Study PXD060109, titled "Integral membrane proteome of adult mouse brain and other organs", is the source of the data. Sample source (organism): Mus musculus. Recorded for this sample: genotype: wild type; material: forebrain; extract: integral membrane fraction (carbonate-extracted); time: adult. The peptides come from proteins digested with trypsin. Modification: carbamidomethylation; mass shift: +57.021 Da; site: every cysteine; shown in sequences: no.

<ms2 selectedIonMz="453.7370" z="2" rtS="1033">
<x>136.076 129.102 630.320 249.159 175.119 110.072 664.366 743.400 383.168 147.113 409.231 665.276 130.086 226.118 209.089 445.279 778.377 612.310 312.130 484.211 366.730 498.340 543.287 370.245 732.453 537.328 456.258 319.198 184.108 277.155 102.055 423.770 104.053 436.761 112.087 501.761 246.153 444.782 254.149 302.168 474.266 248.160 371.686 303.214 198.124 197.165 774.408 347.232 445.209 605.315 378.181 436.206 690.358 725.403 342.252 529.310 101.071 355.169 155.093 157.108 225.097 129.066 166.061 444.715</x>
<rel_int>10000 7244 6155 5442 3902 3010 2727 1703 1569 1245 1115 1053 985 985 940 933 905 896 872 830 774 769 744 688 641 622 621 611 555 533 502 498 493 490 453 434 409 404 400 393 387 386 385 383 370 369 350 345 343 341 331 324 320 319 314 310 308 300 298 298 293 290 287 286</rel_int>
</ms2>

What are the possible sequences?
YLSSHATK [near certain]

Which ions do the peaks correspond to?
ion	m/z
imm H	110.072
y1-H2O	129.102
y1-NH3	130.086
imm Y	136.076
y1	147.113
internal-SH	225.097
y2	248.160
a2	249.159
b2	277.155
y3-NH3	302.168
internal-SSH	312.130
y3	319.198
internal-SSHA	383.168
y4	456.258
y5	543.287
y6-H2O	612.310
y6	630.320
y7	743.400

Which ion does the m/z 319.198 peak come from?
The ion y3 gives the peak at m/z 319.198; it corresponds to the last 3 residues (ATK), charge 1+.

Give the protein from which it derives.
Ketosamine-3-kinase (Fn3krp, Q8K274), residues 95 to 102.

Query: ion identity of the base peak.
You are looking at imm Y at m/z 136.076, which corresponds to the immonium ion of tyrosine.

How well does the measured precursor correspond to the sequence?
The error is -1.4 ppm, given a calculated m/z of 453.7376.